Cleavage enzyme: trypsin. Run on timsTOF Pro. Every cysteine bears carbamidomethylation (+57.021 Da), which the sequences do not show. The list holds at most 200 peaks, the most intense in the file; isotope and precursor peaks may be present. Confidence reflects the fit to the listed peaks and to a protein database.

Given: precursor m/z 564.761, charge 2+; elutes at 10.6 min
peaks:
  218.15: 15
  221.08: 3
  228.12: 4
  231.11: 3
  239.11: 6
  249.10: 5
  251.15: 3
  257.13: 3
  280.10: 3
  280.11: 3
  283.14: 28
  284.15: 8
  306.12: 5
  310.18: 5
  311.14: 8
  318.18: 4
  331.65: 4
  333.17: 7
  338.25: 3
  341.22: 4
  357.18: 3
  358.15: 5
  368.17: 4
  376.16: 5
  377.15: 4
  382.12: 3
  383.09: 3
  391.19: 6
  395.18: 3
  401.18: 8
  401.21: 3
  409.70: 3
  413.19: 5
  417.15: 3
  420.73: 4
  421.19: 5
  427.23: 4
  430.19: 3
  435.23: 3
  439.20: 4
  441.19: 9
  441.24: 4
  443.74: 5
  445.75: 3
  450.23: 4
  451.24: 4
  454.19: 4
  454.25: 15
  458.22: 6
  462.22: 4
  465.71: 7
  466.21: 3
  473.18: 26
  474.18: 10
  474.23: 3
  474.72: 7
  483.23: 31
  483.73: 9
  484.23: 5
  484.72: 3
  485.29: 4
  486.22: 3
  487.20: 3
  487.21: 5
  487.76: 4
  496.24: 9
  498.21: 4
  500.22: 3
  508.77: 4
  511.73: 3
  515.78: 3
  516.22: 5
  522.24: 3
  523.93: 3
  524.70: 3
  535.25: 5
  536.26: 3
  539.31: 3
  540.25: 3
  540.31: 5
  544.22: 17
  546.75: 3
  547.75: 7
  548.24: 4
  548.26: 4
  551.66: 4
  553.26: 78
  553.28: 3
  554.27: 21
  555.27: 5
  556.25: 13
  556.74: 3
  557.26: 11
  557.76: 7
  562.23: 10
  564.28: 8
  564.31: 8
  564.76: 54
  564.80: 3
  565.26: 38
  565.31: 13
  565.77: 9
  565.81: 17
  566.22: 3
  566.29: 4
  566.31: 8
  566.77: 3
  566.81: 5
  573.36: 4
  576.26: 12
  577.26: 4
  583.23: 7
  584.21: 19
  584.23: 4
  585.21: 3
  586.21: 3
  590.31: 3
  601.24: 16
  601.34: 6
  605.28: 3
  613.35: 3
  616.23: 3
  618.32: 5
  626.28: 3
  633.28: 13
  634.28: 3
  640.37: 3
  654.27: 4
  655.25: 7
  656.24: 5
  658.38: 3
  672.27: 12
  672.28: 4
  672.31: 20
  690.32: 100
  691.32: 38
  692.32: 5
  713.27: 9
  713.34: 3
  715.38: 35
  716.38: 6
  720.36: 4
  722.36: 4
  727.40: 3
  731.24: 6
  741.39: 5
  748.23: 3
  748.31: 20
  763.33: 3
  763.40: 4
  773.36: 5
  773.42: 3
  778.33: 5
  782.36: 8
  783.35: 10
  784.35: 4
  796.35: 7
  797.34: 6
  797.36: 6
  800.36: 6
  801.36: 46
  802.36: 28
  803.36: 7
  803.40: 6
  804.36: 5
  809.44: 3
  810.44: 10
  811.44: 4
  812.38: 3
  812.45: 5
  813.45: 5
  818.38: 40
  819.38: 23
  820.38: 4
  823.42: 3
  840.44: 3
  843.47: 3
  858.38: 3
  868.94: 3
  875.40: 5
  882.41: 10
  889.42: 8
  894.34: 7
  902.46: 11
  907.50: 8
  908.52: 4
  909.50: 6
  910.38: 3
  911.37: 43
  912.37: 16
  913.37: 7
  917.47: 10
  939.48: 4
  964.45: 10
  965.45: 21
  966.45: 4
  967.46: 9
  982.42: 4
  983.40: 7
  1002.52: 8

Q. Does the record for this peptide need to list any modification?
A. No modification to report.

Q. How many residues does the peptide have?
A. It has 9 residues.

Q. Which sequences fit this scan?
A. YFQHGYDAK
Probability correct: 99%

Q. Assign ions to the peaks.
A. 218.15 y2; 283.14 a2; 284.15 a2 iso1; 311.14 b2; 333.17 y3; 358.15 internal HGY; 401.18 y7-17(2+); 409.70 y7(2+); 413.19 internal FQH; 421.19 b3-18; 439.20 b3; 473.18 internal HGYD; 474.18 internal HGYD iso1; 474.23 y8-18(2+); 474.72 y8-17(2+); 483.23 y8(2+); 483.73 y8(2+) iso1; 484.23 y8(2+) iso2; 496.24 y4; 535.25 y5-18; 536.26 y5-18 iso1; 548.26 a4; 553.26 y5; 554.27 y5 iso1; 555.27 y5 iso2; 556.25 prec-17(2+); 564.76 prec(2+); 565.26 prec(2+) iso1; 576.26 b4; 577.26 b4 iso1; 633.28 b5; 634.28 b5 iso1; 672.31 y6-18; 690.32 y6; 691.32 y6 iso1; 692.32 y6 iso2; 778.33 b6-18; 796.35 b6; 800.36 y7-18; 801.36 y7-17; 802.36 y7-17 iso1; 803.36 y7-17 iso2; 804.36 y7-17 iso3; 818.38 y7; 819.38 y7 iso1; 820.38 y7 iso2; 894.34 b7-17; 911.37 b7; 912.37 b7 iso1; 913.37 b7 iso2; 965.45 y8; 966.45 y8 iso1; 982.42 b8

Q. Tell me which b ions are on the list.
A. b2, b3, b4, b5, b6, b7 and b8.

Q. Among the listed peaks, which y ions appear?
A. y2, y3, y4, y5, y6, y7 and y8.

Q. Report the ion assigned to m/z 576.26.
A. The signal at m/z 576.26 corresponds to b4, namely the first 4 residues (YFQH), charge 1+.

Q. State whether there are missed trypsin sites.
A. Zero missed sites.